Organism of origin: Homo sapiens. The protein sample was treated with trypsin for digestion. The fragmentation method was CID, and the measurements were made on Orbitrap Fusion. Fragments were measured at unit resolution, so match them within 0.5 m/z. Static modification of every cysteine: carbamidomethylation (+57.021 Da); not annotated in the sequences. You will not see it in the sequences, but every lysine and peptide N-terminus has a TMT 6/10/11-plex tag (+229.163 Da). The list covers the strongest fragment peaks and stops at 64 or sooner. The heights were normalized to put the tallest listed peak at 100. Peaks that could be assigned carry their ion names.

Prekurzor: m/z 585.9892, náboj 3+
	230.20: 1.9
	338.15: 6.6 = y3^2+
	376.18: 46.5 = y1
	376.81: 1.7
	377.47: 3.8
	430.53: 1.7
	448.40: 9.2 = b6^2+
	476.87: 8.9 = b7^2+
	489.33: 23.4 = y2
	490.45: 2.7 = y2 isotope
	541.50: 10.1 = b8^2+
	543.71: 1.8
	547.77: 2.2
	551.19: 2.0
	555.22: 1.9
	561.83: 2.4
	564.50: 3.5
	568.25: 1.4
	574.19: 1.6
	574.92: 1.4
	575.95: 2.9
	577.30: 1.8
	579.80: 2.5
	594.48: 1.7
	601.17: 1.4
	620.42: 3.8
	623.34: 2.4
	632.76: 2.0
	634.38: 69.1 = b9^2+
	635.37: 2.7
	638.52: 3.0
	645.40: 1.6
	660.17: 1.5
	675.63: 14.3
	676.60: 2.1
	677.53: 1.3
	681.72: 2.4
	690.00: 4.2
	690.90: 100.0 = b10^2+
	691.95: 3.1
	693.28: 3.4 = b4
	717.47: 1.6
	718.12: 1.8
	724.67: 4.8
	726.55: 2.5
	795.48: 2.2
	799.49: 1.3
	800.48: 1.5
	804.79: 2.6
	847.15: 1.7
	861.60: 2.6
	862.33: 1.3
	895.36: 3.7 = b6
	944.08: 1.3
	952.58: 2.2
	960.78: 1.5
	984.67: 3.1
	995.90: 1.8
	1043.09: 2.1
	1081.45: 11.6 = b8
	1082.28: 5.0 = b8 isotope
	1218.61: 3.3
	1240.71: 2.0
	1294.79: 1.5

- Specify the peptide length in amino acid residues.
  A total of 11 residues.

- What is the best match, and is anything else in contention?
  TSFQMAGEWLK
Reliability: high, 99%

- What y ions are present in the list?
  y1, y2 and y3.